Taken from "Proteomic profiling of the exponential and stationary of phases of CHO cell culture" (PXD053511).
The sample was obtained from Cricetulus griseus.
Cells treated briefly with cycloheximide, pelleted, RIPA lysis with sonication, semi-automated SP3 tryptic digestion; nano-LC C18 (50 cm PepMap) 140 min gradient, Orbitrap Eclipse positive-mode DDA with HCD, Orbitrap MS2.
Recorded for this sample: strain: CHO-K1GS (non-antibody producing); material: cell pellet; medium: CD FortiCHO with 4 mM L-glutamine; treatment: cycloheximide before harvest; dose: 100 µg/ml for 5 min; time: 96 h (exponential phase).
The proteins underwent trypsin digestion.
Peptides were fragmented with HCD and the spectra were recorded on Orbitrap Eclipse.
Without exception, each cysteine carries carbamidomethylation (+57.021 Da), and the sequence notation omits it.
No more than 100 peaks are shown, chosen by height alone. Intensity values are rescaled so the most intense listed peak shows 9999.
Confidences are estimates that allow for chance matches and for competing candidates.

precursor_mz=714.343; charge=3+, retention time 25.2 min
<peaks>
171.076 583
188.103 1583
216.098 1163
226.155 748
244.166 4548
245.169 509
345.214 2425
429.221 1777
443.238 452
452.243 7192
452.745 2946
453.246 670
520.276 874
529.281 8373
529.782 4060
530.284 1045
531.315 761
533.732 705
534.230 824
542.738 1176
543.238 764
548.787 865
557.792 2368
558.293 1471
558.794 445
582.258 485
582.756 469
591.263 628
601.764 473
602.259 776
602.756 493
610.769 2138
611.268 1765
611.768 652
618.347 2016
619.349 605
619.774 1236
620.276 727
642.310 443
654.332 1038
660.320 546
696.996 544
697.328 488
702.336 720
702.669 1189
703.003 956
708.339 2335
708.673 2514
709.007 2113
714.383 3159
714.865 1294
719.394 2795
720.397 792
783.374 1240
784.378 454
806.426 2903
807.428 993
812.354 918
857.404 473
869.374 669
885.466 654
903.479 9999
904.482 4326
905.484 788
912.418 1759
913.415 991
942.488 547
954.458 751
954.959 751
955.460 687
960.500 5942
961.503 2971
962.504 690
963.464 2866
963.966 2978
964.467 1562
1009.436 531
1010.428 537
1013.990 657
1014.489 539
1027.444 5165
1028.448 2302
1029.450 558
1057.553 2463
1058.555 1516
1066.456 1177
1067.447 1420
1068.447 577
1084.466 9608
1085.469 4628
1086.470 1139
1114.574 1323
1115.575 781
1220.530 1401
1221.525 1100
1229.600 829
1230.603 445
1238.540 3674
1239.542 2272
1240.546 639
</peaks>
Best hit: NTGRPQEEDGPGPSTSSVTPK - 99%
Elemental formula: C87H141N27O36; Theoretical neutral mass: 2140.0033 Da; Explained intensity: 92%; Bonds covered: 16 of 20; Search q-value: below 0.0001; Neutral mass: 2140.007 Da; Order taken from the database: G3-R4, P5-Q6, S17-V18, P20-K21
Assignments:
188.103: a2
216.098: b2
226.155: y2-18
244.166: y2
245.169: y2+i
345.214: y3
429.221: b4
443.238: y9-18(2+)
452.243: y9(2+)
452.745: y9(2+)+i
453.246: y9(2+)+2i
520.276: y11-18(2+)
529.281: y11(2+)
529.782: y11(2+)+i
530.284: y11(2+)+2i
531.315: y5
533.732: b10-18(2+)
534.230: b10-18(2+)+i
542.738: b10(2+)
543.238: b10(2+)+i
548.787: y12-18(2+)
557.792: y12(2+)
558.293: y12(2+)+i
558.794: y12(2+)+2i
582.258: b11-18(2+)
582.756: b11-18(2+)+i
591.263: b11(2+)
610.769: b12-18(2+)
611.268: b12-18(2+)+i
611.768: b12-18(2+)+2i
618.347: y6
619.349: y6+i
619.774: b12(2+)
620.276: b12(2+)+i
654.332: b6
708.339: precursor-18(3+)
708.673: precursor-18(3+)+i
709.007: precursor-18(3+)+2i
719.394: y7
720.397: y7+i
783.374: b7
784.378: b7+i
806.426: y8
807.428: y8+i
885.466: y9-18
903.479: y9
904.482: y9+i
905.484: y9+2i
912.418: b8
913.415: b8+i
942.488: y10-18
954.458: y19-18(2+)
954.959: y19-18(2+)+i
955.460: y19-18(2+)+2i
960.500: y10
961.503: y10+i
962.504: y10+2i
963.464: y19(2+)
963.966: y19(2+)+i
964.467: y19(2+)+2i
1009.436: b9-18
1013.990: y20(2+)
1014.489: y20(2+)+i
1027.444: b9
1028.448: b9+i
1029.450: b9+2i
1057.553: y11
1058.555: y11+i
1066.456: b10-18
1067.447: b10-17
1068.447: b10-17+i
1084.466: b10
1085.469: b10+i
1086.470: b10+2i
1114.574: y12
1115.575: y12+i
1220.530: b12-18
1221.525: b12-18+i
1229.600: y13
1230.603: y13+i
1238.540: b12
1239.542: b12+i
1240.546: b12+2i